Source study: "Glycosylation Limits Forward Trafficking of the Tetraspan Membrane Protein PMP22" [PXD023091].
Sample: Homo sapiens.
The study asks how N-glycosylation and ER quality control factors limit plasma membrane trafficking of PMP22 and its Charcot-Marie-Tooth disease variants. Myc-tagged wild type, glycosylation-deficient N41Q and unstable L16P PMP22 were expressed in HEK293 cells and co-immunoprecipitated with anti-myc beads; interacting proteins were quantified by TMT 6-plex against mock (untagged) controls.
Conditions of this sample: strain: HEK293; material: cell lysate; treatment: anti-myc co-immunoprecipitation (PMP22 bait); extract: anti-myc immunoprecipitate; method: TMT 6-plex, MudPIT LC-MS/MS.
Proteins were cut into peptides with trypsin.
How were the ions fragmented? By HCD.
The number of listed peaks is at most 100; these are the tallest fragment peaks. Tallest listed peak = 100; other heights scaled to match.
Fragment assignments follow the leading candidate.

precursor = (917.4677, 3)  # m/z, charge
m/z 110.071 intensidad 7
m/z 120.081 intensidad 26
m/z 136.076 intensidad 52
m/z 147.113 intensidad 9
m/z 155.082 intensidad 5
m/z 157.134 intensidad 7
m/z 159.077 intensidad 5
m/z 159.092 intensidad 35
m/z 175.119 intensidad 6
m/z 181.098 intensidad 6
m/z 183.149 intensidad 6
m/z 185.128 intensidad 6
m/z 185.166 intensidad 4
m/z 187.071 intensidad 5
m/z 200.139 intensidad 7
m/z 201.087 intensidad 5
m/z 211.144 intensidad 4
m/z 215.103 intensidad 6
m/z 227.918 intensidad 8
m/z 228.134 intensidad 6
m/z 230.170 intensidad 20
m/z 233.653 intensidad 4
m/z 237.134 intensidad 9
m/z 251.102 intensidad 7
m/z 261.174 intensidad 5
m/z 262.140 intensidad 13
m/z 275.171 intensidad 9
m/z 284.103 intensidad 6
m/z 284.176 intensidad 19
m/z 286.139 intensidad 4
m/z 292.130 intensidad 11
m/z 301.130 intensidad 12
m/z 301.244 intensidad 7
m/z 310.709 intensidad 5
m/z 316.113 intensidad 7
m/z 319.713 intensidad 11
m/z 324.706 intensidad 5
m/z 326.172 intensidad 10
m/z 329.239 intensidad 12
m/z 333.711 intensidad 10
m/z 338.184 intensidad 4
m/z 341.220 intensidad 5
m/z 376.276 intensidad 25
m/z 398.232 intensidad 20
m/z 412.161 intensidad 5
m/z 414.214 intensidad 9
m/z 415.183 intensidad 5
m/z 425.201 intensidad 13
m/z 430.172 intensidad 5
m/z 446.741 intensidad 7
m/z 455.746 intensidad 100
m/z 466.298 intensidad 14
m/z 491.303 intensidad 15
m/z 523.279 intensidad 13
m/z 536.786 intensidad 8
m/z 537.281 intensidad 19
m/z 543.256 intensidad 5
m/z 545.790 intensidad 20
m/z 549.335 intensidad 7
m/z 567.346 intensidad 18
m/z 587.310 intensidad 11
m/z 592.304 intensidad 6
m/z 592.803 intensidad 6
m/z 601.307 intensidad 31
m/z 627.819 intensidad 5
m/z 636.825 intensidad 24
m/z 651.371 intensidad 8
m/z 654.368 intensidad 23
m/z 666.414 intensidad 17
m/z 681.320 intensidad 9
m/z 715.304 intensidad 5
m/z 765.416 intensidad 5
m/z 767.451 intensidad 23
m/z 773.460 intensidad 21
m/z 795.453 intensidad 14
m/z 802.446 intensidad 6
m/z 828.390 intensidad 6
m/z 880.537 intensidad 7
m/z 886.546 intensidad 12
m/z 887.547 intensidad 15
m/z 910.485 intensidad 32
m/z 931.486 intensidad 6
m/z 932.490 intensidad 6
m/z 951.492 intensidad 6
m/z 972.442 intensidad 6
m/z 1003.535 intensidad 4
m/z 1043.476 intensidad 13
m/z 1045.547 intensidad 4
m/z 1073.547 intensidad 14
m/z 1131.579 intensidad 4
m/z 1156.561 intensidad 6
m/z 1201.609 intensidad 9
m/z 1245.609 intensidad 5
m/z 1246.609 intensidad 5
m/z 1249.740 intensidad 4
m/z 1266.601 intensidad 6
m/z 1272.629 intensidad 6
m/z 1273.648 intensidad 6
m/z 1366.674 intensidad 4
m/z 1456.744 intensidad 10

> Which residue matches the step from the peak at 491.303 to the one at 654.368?
For a gap of 163.065, the match is tyrosine (Y), with residue mass 163.063.

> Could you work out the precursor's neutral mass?
Mass (neutral) 2749.381 Da, computed as (m/z − 1.00728) × 3.

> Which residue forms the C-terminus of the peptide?
Lysine (K).

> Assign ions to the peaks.
  376.276 y1
  491.303 y2
  654.368 y3
  767.451 y4
  880.537 y5
  237.134 b2
  338.184 b3
  681.320 b6
  972.442 b8
  1043.476 b9
  1156.561 b10
  286.139 int. VDA
  316.113 int. DAE
  341.220 int. NIL
  412.161 int. EWN-H2O
  414.214 int. WNI
  415.183 int. VDAE
  430.172 int. EWN
  543.256 int. EWNI
  110.071 immonium H
  136.076 immonium Y
  159.092 immonium W
  230.170 tag ion

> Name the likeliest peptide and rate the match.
{"VHTVEDYQAIVDAEWNILYDK[+229.1629]": 0.99}

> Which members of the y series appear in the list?
y1, y2, y3, y4 and y5.

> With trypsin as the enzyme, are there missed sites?
No, none.

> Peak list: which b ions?
b2, b3, b6, b8, b9 and b10.

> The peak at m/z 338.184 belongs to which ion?
That's b3 at m/z 338.184, in other words the first 3 residues (VHT), charge 1+.